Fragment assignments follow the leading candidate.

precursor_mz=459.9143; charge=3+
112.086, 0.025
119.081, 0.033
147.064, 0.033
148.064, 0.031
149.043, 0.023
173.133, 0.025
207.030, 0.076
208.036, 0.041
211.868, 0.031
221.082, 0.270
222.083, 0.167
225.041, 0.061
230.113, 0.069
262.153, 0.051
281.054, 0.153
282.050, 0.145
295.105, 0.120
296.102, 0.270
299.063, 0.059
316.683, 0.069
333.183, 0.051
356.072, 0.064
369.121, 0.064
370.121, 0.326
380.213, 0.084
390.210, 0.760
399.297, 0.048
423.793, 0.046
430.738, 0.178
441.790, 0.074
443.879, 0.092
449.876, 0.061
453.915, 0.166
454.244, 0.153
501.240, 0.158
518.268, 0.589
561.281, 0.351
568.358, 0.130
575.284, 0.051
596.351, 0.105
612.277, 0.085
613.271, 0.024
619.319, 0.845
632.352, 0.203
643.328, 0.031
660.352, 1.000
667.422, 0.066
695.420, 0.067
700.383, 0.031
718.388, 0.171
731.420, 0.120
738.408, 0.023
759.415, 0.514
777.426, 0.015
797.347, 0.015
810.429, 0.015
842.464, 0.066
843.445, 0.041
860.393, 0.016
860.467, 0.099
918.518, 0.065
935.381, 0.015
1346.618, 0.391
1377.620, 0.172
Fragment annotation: 112.086 imm R-NH3 | 230.113 internal TQ | 262.153 y2 | 333.183 y3 | 380.213 b7²⁺ | 390.210 y4 | 430.738 b8²⁺ | 453.915 parent-H2O³⁺ | 454.244 parent-NH3³⁺ | 501.240 y5-NH3 | 518.268 y5 | 561.281 b5 | 596.351 b6-CH4SO | 619.319 y6 | 632.352 a6 | 643.328 b6-NH3 | 660.352 b6 | 695.420 b7-CH4SO | 700.383 y7-H2O | 718.388 y7 | 731.420 a7 | 759.415 b7 | 842.464 b8-H2O | 843.445 b8-NH3 | 860.467 b8
Leading candidate: M[+15.9949]RVTGVVTQGASR, probability 99%
Molecular formula: C55H100N20O19S | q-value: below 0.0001 | Order not shown by the fragments: M1-G5, S12-R13

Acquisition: Sample source (organism): Sus scrofa domesticus. The protease used was trypsin. What were the spectra measured on? TripleTOF 5600.